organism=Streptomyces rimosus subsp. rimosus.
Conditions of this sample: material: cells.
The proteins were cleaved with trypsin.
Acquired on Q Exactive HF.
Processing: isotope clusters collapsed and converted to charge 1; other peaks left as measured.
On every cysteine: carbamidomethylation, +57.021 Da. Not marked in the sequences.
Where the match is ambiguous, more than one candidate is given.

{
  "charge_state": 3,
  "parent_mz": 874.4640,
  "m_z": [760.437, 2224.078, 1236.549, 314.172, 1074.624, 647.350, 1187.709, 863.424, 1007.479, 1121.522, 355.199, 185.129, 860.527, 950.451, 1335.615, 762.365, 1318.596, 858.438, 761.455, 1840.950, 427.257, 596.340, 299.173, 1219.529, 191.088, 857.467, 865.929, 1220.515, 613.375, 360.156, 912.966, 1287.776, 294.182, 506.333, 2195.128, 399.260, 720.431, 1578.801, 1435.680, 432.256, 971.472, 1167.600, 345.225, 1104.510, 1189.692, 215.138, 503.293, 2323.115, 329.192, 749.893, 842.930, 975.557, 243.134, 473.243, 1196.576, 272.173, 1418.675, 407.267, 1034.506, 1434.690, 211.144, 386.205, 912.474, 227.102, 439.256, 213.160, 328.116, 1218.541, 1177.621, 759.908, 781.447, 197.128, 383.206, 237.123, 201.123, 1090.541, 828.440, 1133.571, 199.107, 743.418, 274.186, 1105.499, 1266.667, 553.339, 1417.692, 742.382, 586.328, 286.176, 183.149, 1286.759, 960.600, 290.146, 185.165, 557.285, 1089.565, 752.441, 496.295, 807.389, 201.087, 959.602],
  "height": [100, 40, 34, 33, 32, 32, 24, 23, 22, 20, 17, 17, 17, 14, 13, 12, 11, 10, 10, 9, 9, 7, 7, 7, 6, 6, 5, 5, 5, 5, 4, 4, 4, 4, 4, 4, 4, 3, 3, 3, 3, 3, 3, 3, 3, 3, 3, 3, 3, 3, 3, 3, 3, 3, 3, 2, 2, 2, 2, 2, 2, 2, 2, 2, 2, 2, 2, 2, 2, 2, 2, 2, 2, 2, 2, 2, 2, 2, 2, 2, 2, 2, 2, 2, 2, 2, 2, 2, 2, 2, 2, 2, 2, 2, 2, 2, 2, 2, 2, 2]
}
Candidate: LAELPEKPPVIVVDNGSTDGSASAVR
Est. probability: 0.99
Modified residues: none
Precursor error: -0.2 ppm
Explained intensity: 53%
Bond coverage: 18 of 25
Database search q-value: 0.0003
Precursor neutral mass: 2620.370 Da
Residues whose order the peaks leave open: L1-A2, P5-K7, T18-D19, G20-S21, V25-R26
Fragment annotation: int LP-CO 183.149, b2 185.129, int VI-CO 185.165, int PV 197.128, int PE-CO 199.107, int AE 201.087, int LP 211.144, int VI 213.160, int EL-CO 215.138, int PE 227.102, int EL 243.134, y2 274.186, a3 286.176, int PPV 294.182, b3 314.172, y3 345.225, int PEK 355.199, a4 399.260, int PPVI 407.267, b4 427.257, y4 432.256, y5 503.293, int PPVIV 506.333, y7 647.350, b7 781.447, y9 863.424, y19-NH3(2+) 912.474, y10 950.451, b9 975.557, y11 1007.479, b10 1074.624, y22-NH3(2+) 1089.565, y12 1121.522, b11 1187.709, y13-H2O 1218.541, y13-NH3 1219.529, y13 1236.549, b12 1286.759, y14-NH3 1318.596, y14 1335.615, y15 1434.690, y19 1840.950, y22 2195.128